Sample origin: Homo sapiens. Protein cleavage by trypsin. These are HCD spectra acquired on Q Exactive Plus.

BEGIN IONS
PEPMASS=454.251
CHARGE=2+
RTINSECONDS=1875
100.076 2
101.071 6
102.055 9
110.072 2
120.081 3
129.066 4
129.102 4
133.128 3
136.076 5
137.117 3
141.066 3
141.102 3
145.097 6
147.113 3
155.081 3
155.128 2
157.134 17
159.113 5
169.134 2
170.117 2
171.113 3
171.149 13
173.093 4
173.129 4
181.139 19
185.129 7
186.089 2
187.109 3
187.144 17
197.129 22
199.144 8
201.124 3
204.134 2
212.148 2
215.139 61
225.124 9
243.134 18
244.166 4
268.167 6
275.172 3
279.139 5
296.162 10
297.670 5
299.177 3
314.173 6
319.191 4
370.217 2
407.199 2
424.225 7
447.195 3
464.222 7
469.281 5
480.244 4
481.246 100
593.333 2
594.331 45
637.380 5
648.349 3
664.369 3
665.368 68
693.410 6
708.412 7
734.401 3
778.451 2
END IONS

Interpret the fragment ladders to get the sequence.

The precursor at m/z 454.251, charge 2+, has a neutral mass of 906.487 Da.

y ions: C-terminus first, starting mass water plus a proton (19.018):
y1 181.139: +162.121 = R(+6.02)
y2 296.162: +115.023 = D
y3 424.225: +128.063 = Q
y4 481.246: +57.021 = G
y5 594.331: +113.085 = L/I
y6 665.368: +71.037 = A
y7 778.451: +113.083 = L/I
Subtracting the last y ion from MH+: 129.04 = E

b ladder (N-terminus first), start = proton (1.007):
b2 243.134: +242.127 = a gap, perhaps E + L/I, or K + N
b3 314.173: +71.039 = A

Match: ELALGQDR[+6.0201], calculated mass 906.487 Da. Note that the steps do not separate L from I.

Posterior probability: 99%
Peaks accounted for: 181.139 -> y(1); 296.162 -> y(2); 424.225 -> y(3); 481.246 -> y(4); 594.331 -> y(5); 297.670 -> y(5)++; 665.368 -> y(6); 778.451 -> y(7); 243.134 -> b(2); 314.173 -> b(3); 279.139 -> y(2)-NH3; 407.199 -> y(3)-NH3; 464.222 -> y(4)-NH3; 225.124 -> b(2)-H2O; 102.055 -> a(1); 215.139 -> a(2); 157.134 -> int. LA-CO; 171.113 -> int. LG; 185.129 -> int. LA; 186.089 -> int. GQ; 101.071 -> immonium Q